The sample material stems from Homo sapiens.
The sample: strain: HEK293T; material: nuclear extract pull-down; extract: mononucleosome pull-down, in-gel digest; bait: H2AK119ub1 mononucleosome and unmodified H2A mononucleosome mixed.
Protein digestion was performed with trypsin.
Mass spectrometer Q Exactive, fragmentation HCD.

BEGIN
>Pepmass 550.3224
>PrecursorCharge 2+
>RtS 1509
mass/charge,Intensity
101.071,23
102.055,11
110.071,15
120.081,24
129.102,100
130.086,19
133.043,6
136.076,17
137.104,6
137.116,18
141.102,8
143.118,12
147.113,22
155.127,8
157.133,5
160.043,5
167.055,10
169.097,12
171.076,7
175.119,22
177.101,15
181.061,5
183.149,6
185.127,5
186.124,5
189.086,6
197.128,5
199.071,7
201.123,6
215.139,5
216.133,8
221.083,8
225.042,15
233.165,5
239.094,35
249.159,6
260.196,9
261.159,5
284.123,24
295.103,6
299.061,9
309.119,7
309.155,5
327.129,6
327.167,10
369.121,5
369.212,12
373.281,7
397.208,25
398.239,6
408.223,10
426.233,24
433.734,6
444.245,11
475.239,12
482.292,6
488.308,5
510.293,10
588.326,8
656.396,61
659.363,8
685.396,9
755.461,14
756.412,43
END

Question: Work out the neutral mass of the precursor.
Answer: Taking the proton mass 1.00728 off the m/z and then multiplying by 2 gives 1098.630 Da.

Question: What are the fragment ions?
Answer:
* 102.06 = a1
* 129.10 = y1-H2O
* 130.09 = y1-NH3
* 147.11 = y1
* 189.09 = a2
* 199.07 = b2-H2O
* 260.20 = y2
* 284.12 = internal PAD
* 327.17 = b3-H2O
* 373.28 = y3
* 397.21 = internal PADL
* 426.23 = b4-H2O
* 444.25 = b4
* 488.31 = y4
* 510.29 = internal PADLL
* 656.40 = y6
* 755.46 = y7

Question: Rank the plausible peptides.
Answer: ESKVPADLLK [99%]

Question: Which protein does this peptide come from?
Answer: DNA-dependent protein kinase catalytic subunit (PRKDC, P78527), residues 3875 to 3884.

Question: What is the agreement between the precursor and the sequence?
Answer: Referenced to the computed m/z of 550.3215, the error is +1.6 ppm.

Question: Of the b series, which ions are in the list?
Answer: b4.